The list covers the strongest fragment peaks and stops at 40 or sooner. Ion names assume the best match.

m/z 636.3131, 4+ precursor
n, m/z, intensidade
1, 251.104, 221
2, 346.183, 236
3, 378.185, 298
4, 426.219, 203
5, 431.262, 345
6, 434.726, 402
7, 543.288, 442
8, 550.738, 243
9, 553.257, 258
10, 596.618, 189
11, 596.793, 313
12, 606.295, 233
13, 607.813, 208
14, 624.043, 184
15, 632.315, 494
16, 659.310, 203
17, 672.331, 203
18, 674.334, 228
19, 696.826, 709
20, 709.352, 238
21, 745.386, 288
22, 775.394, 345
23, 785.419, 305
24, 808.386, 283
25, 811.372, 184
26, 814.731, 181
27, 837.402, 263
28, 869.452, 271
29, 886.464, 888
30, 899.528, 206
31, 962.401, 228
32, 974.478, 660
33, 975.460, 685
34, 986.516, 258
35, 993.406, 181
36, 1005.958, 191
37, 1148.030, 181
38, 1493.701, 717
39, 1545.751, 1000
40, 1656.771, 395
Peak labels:
- 431.26: y4+
- 709.35: y6+
- 837.40: y7+
- 974.48: y8+
- 596.79: y10++
- 632.32: y11++
- 696.83: y12++
- 1493.70: y13+
- 1656.77: y14+
- 886.46: b8+
- 378.19: b7-H2O++
- 434.73: b8-H2O++
Candidate: TGTDRIELYTEAFAHQYDLGNK, 90%
Modifications: none
Share of listed intensity explained: 42%
Bonds covered: 9 of 21
Taxon: Flavobacterium johnsoniae
Neutral mass: 2541.223 Da
Order not fixed by the main ion series: T1-L8, F13-A14, Y17-D18, L19-K22

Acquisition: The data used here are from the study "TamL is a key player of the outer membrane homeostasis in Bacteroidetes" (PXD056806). The material is from Flavobacterium johnsoniae. Digestion of the proteins employed trypsin. Instrument: timsTOF Pro.